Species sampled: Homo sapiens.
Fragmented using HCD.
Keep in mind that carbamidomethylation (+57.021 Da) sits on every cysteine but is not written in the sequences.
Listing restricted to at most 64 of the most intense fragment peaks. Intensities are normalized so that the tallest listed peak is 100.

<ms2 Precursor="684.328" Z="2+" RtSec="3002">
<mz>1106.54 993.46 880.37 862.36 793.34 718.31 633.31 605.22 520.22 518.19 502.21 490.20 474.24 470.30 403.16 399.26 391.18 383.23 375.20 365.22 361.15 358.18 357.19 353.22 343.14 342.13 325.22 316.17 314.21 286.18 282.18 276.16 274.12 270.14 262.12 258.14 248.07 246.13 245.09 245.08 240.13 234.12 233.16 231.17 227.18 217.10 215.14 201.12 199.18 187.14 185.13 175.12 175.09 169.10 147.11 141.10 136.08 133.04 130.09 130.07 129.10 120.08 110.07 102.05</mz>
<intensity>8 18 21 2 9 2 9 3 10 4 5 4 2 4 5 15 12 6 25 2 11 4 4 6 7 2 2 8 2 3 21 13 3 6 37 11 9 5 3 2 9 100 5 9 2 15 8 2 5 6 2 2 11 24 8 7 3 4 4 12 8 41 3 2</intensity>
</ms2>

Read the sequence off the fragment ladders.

Precursor m/z 684.328 at 2+ works out to 1366.641 Da neutral mass.

y-ion series, C-terminus onward, starting at 19.018 (water plus a proton):
y1 147.11: +128.09 = K
y2 276.16: +129.05 = E
y3 391.18: +115.02 = D
y4 520.22: +129.04 = E
y5 633.31: +113.09 = L/I
y6 793.34: +160.03 = C(+57.02)
y7 880.37: +87.03 = S
y8 993.46: +113.09 = L/I
y9 1106.54: +113.08 = L/I
Delta mass, final y ion to intact peptide (MH+): 261.11 = tentatively F + N, order unknown

b series, N-terminal end first, starting from the mass of a proton (1.007):
b2 262.12: +261.11 = tentatively F + N, order unknown
b3 375.20: +113.08 = L/I

The steps fix (261.11 Da)LLSCLEDEK, where a mass stands for residues that they leave open. L stands for leucine or isoleucine, which have the same mass.

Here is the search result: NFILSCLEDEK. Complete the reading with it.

261.11 = NF (calculated 261.111)
Whole peptide: calculated 1366.644 Da, measured 1366.641.

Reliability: very strong, 99%
Peaks accounted for: 102.05 -> immonium E; 120.08 -> immonium F; 129.10 -> y1-H2O; 130.09 -> y1-NH3; 133.04 -> immonium C(cam); 147.11 -> y1; 199.18 -> int IL-CO; 201.12 -> int LS; 227.18 -> int IL; 234.12 -> a2; 245.08 -> int ED; 245.09 -> b2-NH3; 246.13 -> int CL-CO; 248.07 -> int SC; 258.14 -> y2-H2O; 262.12 -> b2; 274.12 -> int CL; 276.16 -> y2; 314.21 -> int ILS; 343.14 -> int LSC-H2O; 357.19 -> b3-H2O; 358.18 -> b3-NH3; 361.15 -> int LSC; 375.20 -> b3; 391.18 -> y3; 403.16 -> int CLE; 474.24 -> int ILSC; 490.20 -> int SCLE; 502.21 -> y4-H2O; 518.19 -> int CLED; 520.22 -> y4; 633.31 -> y5; 793.34 -> y6; 862.36 -> y7-H2O; 880.37 -> y7; 993.46 -> y8; 1106.54 -> y9